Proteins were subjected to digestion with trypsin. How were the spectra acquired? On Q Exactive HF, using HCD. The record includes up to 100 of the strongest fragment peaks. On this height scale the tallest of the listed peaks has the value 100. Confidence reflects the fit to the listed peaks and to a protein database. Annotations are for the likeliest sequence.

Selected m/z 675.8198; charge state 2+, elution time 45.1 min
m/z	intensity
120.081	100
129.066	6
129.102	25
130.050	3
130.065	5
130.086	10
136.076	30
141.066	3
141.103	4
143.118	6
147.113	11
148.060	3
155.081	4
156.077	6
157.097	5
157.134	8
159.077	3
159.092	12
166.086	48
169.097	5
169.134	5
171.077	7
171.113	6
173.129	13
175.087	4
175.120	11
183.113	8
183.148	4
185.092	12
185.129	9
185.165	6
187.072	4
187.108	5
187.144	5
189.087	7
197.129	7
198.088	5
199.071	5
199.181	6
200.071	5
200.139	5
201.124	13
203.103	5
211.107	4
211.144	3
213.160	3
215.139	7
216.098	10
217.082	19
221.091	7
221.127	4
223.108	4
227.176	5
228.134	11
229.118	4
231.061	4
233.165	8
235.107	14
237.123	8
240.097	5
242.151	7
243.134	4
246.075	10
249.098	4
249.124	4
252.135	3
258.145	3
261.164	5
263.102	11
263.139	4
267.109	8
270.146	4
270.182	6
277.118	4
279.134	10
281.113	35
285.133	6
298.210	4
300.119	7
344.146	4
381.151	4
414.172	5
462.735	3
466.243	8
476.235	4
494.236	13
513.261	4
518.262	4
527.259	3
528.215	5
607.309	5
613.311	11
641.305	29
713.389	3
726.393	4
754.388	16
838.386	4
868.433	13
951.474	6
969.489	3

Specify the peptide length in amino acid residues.
It has 11 residues.

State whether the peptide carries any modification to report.
No, none.

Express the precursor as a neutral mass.
First m/z − 1.00728, then × 2: 1349.625 Da.

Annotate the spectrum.
F immonium (120.081), y1 (166.086), y2 (281.113), b5 (641.305), b6 (754.388), b7 (868.433), b4 (494.236), b2 (228.134), a5 (613.311), y2-H2O (263.102), a4 (466.243), b8-H2O (951.474), a2 (200.139), int(NEH) (381.151), b8-H2O^2 (476.235), b2-NH3 (211.107), a6 (726.393), b9-NH3^2 (527.259)

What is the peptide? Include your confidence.
LNEHFLNTTDF, near certain, 99%

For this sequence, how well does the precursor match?
The error is -0.1 ppm relative to the theoretical m/z of 675.8199.